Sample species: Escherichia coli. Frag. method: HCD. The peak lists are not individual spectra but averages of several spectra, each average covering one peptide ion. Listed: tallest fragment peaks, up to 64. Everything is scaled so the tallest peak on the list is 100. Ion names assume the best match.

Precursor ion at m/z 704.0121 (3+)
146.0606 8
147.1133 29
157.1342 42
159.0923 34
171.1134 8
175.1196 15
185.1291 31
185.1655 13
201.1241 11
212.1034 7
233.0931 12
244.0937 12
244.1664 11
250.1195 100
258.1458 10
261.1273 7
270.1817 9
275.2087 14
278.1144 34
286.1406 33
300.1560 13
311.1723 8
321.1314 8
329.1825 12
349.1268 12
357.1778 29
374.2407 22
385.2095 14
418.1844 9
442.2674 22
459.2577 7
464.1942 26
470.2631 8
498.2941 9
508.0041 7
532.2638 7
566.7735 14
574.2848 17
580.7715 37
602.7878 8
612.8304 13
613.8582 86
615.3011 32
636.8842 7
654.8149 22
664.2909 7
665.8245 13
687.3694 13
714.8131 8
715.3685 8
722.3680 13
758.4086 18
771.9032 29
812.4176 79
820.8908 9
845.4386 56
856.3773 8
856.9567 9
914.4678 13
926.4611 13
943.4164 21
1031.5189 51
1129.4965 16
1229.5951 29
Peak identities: [(147.11, "y1"), (157.13, "a2"), (185.13, "b2"), (244.09, "int(ADG)"), (270.18, "int(GIV)"), (286.14, "int(DGI)"), (300.16, "b3"), (329.18, "a4"), (357.18, "b4"), (374.24, "y4"), (385.21, "int(DGIV)"), (442.27, "a5"), (470.26, "b5"), (532.26, "y10 2+"), (566.77, "y11-H3PO4 2+"), (615.30, "y12-H3PO4 2+"), (664.29, "y12 2+"), (665.82, "y13-H3PO4 2+"), (714.81, "y13 2+"), (715.37, "y7"), (722.37, "y14-H3PO4 2+"), (771.90, "y15-H3PO4 2+"), (812.42, "y8"), (820.89, "y15 2+"), (856.96, "y17-H3PO4 2+"), (914.47, "y18-H3PO4 2+"), (926.46, "y9"), (1229.60, "y12-H3PO4")]
Possible sequences: {"LADGIVITPS[Phospho]HNPPEDGGIK": "98%"}
Modifications: phosphorylation on S10
Chemical formula: C89H145N24O33P
Backbone bonds with an ion: 12 of 19
Order not shown by the fragments: L1-A2, V6-I7, P9-S10, P14-D16, G17-I19